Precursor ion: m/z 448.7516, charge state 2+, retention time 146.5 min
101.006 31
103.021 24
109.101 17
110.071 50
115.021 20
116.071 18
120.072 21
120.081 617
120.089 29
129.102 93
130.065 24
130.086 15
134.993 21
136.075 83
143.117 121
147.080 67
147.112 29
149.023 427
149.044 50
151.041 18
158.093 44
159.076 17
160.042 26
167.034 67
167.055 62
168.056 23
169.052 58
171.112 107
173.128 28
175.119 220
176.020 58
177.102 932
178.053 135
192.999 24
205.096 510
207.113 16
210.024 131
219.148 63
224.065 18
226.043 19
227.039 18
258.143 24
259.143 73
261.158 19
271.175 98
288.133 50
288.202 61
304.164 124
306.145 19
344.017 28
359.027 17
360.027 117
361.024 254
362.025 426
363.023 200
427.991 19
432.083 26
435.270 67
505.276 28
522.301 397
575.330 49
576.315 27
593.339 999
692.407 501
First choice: GFVASFLR, 99%
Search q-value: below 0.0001 | Protein match: Mitochondrial brown fat uncoupling protein 1 (Ucp1, P12242) | Position in protein: 270-277 | Organism: Mus musculus | Residues whose order the peaks leave open: G1-F2
Fragment annotation:
| m/z | ion |
|---|---|
| 175.119 | y1 +R |
| 288.202 | y2 +L |
| 435.270 | y3 +F |
| 522.301 | y4 +S |
| 593.339 | y5 +A |
| 692.407 | y6 +V |
| 205.096 | b2 +GF |
| 304.164 | b3 +V |
| 158.093 | y1-NH3 |
| 271.175 | y2-NH3 |
| 505.276 | y4-NH3 |
| 575.330 | y5-H2O |
| 576.315 | y5-NH3 |
| 177.102 | a2 |
| 143.117 | internal VA-CO |
| 159.076 | internal AS |
| 171.112 | internal VA |
| 258.143 | internal VAS |
| 261.158 | internal FL |
| 288.133 | internal ASF-H2O |
| 306.145 | internal ASF |
| 120.081 | F immonium |

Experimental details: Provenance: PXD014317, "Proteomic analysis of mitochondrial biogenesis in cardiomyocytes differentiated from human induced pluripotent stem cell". Species in the dataset: Homo sapiens and Mus musculus. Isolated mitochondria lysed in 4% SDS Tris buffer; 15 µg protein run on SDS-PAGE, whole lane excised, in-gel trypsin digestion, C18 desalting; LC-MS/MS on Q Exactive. Digestion: trypsin. MS used: Q Exactive.